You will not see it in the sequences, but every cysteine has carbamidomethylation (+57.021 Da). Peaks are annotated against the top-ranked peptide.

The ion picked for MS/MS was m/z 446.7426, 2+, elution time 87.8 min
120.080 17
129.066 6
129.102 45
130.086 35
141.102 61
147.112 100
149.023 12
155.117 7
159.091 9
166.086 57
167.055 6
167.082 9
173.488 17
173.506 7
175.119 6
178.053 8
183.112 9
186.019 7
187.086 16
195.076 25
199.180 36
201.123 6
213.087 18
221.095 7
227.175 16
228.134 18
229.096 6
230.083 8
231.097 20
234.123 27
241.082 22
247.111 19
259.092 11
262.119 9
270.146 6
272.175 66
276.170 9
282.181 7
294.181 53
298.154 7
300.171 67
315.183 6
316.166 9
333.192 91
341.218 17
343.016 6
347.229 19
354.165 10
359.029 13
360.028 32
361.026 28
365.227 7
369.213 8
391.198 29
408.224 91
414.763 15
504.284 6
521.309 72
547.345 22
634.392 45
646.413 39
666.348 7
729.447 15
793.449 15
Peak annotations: 147.112: y1, 294.181: y2, 408.224: y3, 521.309: y4, 634.392: y5, 259.092: b2, 129.102: y1-18, 130.086: y1-17, 276.170: y2-18, 391.198: y3-17, 504.284: y4-17, 241.082: b2-18, 354.165: b3-18, 231.097: a2, 341.218: LIN internal, 120.080: imm. F
Peptide call: EELINFK
Assignment confidence: secure
Error: +0.5 ppm
Explained intensity: 39%
Cleavages seen: 5 of 6
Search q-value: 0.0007
Observed mass: 891.471 Da
Stretches of unproven order: none
Probable second peptide in the scan: VM[Oxidation]VSISLK, charge 2, m/z 446.76; its peaks: 247.111: b2, 347.229: y3, 547.345: y5, 646.413: y6, 793.449: y7

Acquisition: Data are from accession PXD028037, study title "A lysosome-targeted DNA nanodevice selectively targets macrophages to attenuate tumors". Organism: Mus musculus. Digestion protease: trypsin. Fragmentation: HCD; instrument: Orbitrap Fusion Lumos.